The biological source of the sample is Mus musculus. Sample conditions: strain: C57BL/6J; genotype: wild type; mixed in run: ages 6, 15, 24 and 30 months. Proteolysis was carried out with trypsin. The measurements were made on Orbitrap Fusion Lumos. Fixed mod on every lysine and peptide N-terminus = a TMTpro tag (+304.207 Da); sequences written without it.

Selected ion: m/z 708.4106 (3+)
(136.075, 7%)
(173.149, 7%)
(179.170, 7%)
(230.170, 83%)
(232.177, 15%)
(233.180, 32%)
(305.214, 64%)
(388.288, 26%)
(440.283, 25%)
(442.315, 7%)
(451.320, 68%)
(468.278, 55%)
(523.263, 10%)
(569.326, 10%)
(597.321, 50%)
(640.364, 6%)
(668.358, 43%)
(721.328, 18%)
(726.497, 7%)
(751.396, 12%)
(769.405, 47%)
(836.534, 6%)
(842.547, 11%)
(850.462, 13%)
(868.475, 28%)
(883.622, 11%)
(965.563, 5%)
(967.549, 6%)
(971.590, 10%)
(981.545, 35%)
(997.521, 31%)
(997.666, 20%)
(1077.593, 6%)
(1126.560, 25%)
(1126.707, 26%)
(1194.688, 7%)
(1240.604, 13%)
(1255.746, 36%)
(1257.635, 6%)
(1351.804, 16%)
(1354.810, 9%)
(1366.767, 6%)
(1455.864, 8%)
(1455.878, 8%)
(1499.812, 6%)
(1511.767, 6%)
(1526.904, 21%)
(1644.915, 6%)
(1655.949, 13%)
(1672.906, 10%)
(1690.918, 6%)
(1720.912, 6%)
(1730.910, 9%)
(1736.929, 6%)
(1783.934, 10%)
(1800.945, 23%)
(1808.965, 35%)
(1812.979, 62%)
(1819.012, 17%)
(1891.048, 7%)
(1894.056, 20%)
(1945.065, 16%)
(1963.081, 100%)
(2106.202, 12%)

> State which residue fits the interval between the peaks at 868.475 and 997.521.
They sit 129.046 apart, and that matches glutamate (E) (residue mass 129.043).

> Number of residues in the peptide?
10 residues in total.

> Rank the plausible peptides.
YEATVEENKK, 99%

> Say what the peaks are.
y1	451.320
y2	883.622
y2^2+	442.315
y3	997.666
y4	1126.707
y5	1255.746
y6	1354.810
y7	1455.864
y8	1526.904
y9	1655.949
b1	468.278
b2	597.321
b3	668.358
b4	769.405
b5	868.475
b6	997.521
b7	1126.560
b8	1240.604
b9	1672.906
b4-H2O	751.396
b5-H2O	850.462
a1	440.283
a2	569.326
a3	640.364
a9	1644.915
imm(Y)	136.075
cleaved tag	305.214

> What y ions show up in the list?
y1, y2, y3, y4, y5, y6, y7, y8 and y9.

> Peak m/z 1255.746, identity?
The peak at m/z 1255.746 belongs to y5, i.e. the last 5 residues (EENKK), charge 1+.

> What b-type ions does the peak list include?
b1, b2, b3, b4, b5, b6, b7, b8 and b9.

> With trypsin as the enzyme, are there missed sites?
1, C-terminal to K9.